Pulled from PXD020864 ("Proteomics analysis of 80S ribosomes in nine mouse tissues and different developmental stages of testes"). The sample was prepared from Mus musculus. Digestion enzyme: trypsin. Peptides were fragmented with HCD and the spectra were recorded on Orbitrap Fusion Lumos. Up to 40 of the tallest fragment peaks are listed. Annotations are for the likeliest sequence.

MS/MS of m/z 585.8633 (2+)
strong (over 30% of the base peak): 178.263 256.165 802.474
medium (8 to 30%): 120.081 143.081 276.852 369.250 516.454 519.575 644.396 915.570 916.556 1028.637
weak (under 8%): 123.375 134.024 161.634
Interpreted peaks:
m/z 802.474: y7
m/z 915.570: y8
m/z 1028.637: y9
m/z 143.081: b1
m/z 256.165: b2
m/z 369.250: b3
Likeliest peptide: (carb)-VLLSALDRLK, low, 40%